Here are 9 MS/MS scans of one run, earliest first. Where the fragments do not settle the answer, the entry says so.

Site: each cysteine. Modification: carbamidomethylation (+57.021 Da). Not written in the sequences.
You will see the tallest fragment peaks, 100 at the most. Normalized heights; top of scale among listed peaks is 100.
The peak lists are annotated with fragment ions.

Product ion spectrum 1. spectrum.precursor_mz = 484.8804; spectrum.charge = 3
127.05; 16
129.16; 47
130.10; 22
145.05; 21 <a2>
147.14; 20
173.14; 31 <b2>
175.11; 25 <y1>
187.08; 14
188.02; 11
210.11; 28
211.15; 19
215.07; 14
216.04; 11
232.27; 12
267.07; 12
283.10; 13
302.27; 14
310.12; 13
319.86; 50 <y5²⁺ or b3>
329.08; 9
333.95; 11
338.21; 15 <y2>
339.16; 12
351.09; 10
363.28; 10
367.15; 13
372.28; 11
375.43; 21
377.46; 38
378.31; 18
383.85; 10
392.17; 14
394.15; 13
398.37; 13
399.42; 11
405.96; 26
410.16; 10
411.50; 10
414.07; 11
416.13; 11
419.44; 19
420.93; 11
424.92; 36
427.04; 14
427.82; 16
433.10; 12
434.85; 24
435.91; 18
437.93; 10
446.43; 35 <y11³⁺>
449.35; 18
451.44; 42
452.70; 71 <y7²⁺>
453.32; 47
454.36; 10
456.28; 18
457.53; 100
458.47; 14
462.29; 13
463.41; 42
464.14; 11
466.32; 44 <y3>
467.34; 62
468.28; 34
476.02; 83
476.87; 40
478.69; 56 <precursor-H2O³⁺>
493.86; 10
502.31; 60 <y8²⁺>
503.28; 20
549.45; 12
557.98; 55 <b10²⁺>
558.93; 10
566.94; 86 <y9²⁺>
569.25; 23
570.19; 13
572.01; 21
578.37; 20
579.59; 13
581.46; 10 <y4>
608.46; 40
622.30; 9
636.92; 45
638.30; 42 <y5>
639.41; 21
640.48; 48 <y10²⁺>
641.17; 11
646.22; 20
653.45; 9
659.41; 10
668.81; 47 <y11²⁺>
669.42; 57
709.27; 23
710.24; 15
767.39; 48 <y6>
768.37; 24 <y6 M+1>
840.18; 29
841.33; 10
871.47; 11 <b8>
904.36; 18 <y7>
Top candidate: DGM[+15.9949]EVHEGDKYR picked at isotope +1, probability 99%

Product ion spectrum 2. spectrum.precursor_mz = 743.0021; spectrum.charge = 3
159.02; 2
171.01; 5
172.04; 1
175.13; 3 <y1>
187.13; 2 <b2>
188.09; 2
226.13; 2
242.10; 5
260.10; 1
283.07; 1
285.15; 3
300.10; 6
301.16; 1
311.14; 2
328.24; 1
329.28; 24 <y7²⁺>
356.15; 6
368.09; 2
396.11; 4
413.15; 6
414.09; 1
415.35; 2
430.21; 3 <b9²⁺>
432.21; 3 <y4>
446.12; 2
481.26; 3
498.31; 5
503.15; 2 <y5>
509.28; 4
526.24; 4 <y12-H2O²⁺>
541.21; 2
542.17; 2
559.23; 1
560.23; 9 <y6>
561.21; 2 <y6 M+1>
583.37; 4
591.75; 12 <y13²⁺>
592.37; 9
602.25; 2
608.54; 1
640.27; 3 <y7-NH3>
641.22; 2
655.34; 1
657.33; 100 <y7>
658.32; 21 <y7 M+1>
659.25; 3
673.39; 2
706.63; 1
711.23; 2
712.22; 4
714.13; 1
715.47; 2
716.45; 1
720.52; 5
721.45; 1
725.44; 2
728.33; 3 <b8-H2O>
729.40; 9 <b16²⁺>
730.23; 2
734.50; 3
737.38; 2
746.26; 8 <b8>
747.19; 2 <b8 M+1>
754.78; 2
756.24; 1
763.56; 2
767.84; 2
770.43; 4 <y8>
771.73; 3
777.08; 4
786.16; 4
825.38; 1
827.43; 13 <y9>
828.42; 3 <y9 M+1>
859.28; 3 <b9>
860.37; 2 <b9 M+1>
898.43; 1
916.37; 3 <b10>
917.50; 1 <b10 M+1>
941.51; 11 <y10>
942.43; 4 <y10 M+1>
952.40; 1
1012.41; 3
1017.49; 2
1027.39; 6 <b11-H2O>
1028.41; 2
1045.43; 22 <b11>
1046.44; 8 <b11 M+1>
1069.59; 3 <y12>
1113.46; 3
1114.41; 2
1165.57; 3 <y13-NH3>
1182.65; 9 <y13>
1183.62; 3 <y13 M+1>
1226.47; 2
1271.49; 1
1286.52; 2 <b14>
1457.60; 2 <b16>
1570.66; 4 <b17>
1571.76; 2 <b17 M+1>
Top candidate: GEDGKDGSP[+15.9949]GEP[+15.9949]GANGLPGAAGER, probability 90%

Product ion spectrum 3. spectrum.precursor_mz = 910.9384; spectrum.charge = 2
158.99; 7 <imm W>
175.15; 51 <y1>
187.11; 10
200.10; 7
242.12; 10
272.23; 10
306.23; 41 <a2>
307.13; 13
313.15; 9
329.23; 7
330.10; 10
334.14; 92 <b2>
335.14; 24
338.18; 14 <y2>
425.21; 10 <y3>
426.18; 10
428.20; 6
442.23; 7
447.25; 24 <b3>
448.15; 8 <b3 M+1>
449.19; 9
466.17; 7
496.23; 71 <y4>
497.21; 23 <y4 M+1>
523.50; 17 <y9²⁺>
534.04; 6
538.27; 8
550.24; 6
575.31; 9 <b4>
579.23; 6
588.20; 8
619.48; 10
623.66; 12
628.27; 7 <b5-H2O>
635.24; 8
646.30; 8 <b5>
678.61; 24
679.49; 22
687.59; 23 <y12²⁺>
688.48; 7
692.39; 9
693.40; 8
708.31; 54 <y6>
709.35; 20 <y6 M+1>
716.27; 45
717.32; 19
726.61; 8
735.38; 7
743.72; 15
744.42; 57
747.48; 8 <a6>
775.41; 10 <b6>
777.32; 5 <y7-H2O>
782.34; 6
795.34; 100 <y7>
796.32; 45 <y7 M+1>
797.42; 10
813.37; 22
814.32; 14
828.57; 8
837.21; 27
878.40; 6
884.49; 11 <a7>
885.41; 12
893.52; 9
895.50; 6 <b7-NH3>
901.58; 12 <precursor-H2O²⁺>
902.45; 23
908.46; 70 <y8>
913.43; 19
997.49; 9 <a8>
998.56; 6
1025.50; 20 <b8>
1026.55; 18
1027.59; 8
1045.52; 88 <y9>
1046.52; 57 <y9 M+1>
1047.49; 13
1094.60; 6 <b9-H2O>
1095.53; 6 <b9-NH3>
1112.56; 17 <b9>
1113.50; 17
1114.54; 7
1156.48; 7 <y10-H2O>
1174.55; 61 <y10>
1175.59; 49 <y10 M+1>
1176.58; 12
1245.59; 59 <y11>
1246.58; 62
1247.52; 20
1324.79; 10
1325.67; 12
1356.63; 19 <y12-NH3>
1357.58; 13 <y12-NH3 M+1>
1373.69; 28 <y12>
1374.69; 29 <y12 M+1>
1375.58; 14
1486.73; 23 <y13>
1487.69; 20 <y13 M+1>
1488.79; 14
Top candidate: FWLQAEHLSPDASYR picked at isotope +1, probability 60%; alternatively something unlisted, probability 40%

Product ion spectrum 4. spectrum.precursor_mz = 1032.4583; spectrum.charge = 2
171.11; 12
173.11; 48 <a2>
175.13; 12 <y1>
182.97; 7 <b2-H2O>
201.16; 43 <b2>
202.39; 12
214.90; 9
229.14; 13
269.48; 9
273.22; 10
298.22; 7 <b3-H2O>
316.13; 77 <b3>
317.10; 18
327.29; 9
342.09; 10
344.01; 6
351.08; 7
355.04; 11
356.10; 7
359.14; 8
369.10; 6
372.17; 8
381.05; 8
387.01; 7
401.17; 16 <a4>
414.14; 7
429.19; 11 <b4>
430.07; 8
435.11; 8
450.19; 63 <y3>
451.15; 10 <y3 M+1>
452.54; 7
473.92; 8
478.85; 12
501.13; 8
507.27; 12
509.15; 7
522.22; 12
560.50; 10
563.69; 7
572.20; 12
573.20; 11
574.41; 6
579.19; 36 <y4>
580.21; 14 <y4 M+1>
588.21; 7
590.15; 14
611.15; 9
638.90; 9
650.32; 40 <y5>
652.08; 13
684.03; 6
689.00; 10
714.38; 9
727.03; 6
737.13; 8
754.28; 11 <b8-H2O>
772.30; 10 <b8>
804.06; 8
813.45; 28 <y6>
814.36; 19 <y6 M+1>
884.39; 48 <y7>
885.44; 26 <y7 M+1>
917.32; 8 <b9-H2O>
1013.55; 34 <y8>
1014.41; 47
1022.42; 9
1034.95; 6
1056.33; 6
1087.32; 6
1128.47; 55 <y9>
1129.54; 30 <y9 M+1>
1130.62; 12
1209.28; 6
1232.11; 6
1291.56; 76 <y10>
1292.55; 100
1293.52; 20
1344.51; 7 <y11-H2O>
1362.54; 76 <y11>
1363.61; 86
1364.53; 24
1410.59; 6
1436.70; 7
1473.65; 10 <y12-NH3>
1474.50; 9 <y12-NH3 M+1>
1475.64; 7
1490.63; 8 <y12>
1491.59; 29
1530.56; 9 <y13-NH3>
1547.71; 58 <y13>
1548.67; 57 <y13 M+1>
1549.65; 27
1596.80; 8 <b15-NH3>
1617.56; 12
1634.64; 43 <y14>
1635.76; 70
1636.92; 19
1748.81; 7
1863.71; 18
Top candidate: TVDLSGQAYDEAYAEFQR picked at isotope +1, probability 45%; alternatively TVDLSGQ[+0.9840]AYDEAYAEFQR, probability 25%; alternatively something unlisted, probability 30%

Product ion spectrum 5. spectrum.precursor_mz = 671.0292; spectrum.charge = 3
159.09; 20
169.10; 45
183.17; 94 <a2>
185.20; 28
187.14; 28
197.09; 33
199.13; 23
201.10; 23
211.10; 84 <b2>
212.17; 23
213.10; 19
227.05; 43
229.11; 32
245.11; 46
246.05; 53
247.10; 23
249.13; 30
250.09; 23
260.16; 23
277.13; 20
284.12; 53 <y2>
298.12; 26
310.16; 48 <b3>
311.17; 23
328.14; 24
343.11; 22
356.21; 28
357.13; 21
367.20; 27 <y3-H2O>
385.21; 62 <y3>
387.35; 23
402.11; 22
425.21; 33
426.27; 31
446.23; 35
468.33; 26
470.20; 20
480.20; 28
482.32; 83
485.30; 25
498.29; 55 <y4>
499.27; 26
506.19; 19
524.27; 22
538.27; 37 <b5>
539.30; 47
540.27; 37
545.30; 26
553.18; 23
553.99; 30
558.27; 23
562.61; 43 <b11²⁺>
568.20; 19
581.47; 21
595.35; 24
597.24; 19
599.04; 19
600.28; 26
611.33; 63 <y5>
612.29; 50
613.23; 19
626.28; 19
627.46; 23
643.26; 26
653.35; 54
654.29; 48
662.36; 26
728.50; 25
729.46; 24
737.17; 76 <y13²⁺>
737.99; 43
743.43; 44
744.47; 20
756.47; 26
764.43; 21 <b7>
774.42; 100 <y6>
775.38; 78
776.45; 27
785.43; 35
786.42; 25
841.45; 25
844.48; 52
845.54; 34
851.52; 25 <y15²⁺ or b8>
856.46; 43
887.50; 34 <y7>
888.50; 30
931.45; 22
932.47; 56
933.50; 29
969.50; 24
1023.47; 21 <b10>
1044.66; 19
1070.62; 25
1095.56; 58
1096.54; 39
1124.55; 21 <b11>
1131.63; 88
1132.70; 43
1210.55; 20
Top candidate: LPVIDPESGN[+0.9840]TLYILTHK, probability 65%; alternatively something unlisted, probability 35%

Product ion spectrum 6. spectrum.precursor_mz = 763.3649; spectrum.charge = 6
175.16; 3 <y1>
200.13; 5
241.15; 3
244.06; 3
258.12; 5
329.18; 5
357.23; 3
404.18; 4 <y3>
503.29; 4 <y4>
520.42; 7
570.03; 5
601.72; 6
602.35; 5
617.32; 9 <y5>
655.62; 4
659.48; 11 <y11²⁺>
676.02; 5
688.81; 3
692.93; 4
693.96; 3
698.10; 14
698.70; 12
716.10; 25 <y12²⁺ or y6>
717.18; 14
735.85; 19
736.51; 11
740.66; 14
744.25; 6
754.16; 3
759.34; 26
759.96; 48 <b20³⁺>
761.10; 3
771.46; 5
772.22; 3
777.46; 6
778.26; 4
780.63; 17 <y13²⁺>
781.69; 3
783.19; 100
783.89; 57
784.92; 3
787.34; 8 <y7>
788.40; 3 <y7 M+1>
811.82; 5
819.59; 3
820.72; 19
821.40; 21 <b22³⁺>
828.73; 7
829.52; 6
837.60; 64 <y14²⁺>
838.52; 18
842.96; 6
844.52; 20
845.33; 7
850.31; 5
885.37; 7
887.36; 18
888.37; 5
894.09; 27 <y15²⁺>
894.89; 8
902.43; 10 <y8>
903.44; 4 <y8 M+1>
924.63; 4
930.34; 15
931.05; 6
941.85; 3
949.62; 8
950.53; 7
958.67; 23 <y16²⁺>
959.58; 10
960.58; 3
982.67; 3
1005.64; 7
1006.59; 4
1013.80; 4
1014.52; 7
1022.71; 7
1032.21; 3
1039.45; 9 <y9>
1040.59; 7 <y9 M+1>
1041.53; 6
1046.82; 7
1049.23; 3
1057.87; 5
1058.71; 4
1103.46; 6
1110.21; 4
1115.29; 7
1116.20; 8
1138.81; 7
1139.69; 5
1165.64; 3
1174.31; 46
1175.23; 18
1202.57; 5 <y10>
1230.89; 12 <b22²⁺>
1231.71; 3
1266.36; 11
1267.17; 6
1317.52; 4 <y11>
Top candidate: KHEAFESDLAAHQDRVEQ[+0.9840]IAAIAQELNELDYHDAVNVNDR, probability 20%; alternatively KHEAFESDLAAHQ[+0.9840]DRVEQIAAIAQELNELDYHDAVNVNDR, probability 20%; alternatively KHEAFESDLAAHQDRVEQIAAIAQELN[+0.9840]ELDYHDAVNVNDR, probability 15%; alternatively KHEAFESDLAAHQDRVEQIAAIAQ[+0.9840]ELNELDYHDAVNVNDR, probability 15%; alternatively something unlisted, probability 30%
Localization is not certain.

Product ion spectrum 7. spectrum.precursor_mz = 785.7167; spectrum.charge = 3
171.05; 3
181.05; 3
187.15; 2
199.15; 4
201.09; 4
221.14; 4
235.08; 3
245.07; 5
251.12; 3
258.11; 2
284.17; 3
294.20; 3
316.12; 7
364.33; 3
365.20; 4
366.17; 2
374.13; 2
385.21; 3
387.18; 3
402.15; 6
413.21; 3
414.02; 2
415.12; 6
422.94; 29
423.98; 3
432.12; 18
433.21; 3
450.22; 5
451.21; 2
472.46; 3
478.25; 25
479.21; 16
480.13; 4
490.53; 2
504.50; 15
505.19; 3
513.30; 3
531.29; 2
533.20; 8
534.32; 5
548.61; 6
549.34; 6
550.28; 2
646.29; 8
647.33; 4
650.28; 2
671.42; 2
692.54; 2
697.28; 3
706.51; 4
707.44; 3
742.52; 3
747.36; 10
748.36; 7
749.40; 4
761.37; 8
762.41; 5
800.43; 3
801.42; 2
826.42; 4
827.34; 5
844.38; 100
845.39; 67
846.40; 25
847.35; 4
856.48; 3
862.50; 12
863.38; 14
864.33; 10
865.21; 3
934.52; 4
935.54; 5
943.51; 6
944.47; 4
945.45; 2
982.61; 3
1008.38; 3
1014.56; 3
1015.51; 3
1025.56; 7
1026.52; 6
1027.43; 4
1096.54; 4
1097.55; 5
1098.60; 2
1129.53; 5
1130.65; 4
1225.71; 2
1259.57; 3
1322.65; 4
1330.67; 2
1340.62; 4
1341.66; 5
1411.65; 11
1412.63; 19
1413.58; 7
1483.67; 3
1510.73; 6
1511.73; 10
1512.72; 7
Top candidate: no confident match

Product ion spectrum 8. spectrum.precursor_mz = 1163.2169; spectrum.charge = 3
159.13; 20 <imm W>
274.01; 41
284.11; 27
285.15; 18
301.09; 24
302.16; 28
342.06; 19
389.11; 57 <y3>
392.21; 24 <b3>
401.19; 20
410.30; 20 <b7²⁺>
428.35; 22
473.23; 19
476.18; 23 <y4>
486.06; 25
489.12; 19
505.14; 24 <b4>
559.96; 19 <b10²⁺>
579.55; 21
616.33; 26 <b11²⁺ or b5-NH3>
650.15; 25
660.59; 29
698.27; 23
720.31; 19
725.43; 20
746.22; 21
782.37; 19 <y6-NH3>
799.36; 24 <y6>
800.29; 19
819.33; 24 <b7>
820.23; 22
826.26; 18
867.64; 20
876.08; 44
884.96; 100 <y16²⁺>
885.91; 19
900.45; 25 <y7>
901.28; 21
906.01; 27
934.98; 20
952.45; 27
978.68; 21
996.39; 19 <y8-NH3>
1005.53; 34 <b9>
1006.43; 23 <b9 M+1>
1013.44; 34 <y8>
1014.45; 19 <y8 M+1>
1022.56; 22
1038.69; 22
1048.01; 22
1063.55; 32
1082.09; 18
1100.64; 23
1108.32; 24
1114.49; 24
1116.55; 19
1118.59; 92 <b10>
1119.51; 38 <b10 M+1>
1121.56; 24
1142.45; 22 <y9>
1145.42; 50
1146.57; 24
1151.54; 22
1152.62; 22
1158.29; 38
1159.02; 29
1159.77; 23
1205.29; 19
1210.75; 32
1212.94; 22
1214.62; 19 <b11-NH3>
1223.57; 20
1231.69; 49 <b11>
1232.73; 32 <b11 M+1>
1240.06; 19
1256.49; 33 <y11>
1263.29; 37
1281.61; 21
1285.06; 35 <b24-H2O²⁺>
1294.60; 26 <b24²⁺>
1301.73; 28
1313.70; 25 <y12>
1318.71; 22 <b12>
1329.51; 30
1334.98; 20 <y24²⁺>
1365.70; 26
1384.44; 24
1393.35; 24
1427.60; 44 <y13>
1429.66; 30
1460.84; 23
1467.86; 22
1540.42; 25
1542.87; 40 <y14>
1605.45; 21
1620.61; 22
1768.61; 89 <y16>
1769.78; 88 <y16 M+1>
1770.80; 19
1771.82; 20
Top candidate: FDEIKADSVILSWDVPEDNGGGEITCYSIEK picked at isotope +1, probability 95%

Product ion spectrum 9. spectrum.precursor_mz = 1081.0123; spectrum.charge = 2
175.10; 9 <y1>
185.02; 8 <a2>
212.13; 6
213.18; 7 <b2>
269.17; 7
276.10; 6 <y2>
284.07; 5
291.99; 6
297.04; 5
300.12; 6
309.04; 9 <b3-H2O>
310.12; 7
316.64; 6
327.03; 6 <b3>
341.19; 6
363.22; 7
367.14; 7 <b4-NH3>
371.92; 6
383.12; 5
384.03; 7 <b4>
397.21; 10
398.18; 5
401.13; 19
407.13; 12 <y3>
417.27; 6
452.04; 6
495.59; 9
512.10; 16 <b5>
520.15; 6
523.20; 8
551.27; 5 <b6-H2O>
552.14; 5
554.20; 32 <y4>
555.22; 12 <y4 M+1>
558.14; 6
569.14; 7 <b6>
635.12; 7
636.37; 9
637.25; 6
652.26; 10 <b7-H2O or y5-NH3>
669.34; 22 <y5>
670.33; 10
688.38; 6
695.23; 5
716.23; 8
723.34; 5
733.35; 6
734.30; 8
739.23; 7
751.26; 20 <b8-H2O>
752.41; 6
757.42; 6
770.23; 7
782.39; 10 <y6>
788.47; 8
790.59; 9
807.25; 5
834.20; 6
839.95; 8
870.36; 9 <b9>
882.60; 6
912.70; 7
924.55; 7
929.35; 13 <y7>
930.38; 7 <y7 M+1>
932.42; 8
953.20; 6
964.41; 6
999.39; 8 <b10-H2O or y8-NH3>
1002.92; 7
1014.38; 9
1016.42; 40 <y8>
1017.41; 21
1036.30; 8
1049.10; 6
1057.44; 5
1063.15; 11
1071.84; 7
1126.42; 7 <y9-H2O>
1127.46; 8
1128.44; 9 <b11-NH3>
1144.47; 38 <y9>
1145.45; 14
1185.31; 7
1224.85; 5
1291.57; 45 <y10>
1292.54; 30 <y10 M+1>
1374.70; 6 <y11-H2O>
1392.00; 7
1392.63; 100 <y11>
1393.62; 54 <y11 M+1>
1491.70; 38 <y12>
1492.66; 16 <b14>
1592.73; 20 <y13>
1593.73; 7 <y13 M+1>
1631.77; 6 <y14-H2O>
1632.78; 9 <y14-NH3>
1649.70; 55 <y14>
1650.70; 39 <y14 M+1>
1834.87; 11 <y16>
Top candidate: DPNGQGTVTFQSFIDFMTR, probability 90%

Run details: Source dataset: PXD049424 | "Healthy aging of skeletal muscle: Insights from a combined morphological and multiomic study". The sample was sourced from Homo sapiens. Sample conditions: material: skeletal muscle biopsy; clinical group: healthy (no neuromuscular disorder); extract: whole tissue protein lysate, tryptic digest. Digestion was done with trypsin. Fragment spectra were generated by HCD and measured on Orbitrap Fusion Lumos. Low-resolution MS/MS; allow 0.5 m/z on fragment masses.